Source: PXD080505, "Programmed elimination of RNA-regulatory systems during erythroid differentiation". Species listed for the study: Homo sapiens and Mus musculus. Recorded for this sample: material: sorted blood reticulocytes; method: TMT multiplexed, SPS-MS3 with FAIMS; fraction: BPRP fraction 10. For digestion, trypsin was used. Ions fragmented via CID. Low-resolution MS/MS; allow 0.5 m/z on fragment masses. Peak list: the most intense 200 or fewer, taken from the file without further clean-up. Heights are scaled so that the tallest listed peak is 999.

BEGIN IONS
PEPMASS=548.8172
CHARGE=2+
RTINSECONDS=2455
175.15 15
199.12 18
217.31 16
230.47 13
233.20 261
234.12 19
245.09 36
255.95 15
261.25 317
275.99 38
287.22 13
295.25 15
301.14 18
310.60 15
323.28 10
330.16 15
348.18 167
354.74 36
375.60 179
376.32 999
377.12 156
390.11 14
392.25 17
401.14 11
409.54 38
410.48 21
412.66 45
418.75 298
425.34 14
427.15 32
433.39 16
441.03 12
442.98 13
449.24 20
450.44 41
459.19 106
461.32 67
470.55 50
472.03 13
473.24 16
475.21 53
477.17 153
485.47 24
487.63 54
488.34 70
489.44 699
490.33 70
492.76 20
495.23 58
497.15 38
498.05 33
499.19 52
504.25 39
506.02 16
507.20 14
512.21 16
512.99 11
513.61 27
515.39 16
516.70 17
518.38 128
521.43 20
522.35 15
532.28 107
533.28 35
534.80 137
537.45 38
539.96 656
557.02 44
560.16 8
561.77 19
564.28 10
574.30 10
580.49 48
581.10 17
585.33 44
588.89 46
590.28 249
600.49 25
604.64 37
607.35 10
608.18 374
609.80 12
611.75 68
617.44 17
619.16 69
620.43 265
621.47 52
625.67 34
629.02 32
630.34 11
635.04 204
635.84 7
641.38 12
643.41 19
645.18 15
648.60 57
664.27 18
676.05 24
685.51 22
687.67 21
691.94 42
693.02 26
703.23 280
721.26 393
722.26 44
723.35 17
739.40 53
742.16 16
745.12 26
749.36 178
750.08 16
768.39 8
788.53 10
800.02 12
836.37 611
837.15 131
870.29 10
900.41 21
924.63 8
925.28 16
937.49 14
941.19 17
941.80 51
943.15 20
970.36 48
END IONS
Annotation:
y1 +K[TMT6plex] 376.32
y2 +L 489.44
y3 +M 620.43
y4 +E 749.36
y4 2+ 375.60
y5 +S 836.37
y5 2+ 418.75
b2 +FL 261.25
b3 +S 348.18
b4 +E 477.17
b5 +M 608.18
b6 +L 721.26
b4-H2O 459.19
b5-H2O 590.28
b6-H2O 703.23
a2 233.20
precursor-H2O 2+ 539.96
y2 isotope 490.33
y3 isotope 621.47
b6 isotope 722.26
Best candidate: FLSEMLK[TMT6plex]
Certainty: 0.99
Precursor error: -0.2 ppm; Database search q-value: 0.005; Neutral mass: 1095.620 Da; Order not fixed by the main ion series: F1-L2